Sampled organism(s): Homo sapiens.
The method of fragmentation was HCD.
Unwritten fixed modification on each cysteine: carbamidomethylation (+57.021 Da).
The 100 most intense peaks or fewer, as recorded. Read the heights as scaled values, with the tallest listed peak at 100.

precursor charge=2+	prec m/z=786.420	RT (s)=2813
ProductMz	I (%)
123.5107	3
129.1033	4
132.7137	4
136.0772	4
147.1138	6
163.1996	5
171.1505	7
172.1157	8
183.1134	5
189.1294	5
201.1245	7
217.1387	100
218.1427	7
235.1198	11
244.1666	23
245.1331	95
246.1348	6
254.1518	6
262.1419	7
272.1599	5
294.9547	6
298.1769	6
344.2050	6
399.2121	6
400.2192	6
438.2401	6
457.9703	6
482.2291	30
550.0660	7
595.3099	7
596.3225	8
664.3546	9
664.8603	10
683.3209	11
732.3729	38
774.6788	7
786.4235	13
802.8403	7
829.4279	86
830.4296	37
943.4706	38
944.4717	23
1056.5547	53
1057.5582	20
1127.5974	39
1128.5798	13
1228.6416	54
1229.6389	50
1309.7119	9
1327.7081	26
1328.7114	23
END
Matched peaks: y1 (147.1138), y2 (262.1419), y4 (482.2291), y5 (595.3099), y6 (732.3729), y7 (829.4279), y8 (943.4706), y9 (1056.5547), y10 (1127.5974), y11 (1228.6416), y12 (1327.7081), y12++ (664.3546), b2 (245.1331), b3 (344.2050), y1-H2O (129.1033), y12-H2O (1309.7119), a2 (217.1387), precursor++ (786.4235), internal VT-H2O (183.1134), internal VT (201.1245), internal PH (235.1198), internal VTA-H2O (254.1518), internal VTA (272.1599), internal TALN (400.2192), internal PHIGYD (683.3209), immonium Y (136.0772), a2 isotope (218.1427), b2 isotope (246.1348), y12++ isotope (664.8603), y7 isotope (830.4296), y8 isotope (944.4717), y9 isotope (1057.5582), y11 isotope (1229.6389), y12 isotope (1328.7114)
Putative IDs:
#1 MLVTALNPHIGYDK | high
Explained intensity: 87% | Backbone bonds with an ion: 11 of 13 | Source protein: Fumarate hydratase, mitochondrial (FH, P07954) | Protein positions: 454-467 | Taxon: Homo sapiens | Observed mass: 1570.825 Da | Order taken from the database: M1-L2, G11-Y12